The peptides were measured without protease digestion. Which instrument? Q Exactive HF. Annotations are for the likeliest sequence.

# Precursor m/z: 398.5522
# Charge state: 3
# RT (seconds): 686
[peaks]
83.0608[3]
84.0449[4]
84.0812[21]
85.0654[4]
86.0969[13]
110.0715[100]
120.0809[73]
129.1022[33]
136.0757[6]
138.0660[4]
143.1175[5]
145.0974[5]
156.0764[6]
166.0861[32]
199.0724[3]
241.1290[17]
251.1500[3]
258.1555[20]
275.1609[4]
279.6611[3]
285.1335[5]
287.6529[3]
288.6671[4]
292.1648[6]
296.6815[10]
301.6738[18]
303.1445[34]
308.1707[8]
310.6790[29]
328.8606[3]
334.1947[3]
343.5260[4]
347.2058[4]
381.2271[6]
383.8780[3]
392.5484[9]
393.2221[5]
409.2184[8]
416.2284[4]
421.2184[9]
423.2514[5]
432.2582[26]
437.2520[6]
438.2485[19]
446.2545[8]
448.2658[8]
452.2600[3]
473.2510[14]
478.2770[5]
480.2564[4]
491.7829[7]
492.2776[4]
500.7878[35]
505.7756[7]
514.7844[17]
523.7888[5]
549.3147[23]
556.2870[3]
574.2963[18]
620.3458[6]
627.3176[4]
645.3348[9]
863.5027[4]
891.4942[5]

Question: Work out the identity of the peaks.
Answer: y1 (166.0861); y2 (303.1445); y3 (416.2284); y4 (473.2510); y5 (574.2963); y5++ (287.6529); y6 (645.3348); b2 (258.1555); b3 (421.2184); b4 (549.3147); b4++ (275.1609); b5 (620.3458); b5++ (310.6790); b8++ (446.2545); b9++ (514.7844); y2-H2O (285.1335); y5-H2O (556.2870); y6-H2O (627.3176); b2-NH3 (241.1290); b5-H2O++ (301.6738); b8-H2O++ (437.2520); b9-H2O++ (505.7756); a3 (393.2221); precursor-H2O+++ (392.5484); internal LH (251.1500); internal YK (292.1648); internal GLH (308.1707); internal TGLH (409.2184); internal RYK (448.2658); Imm-K-NH3 (84.0812); Imm-L/I (86.0969); Imm-H (110.0715); Imm-F (120.0809); Imm-Y (136.0757)

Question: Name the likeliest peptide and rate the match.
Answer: TRYKATGLHF, 0.99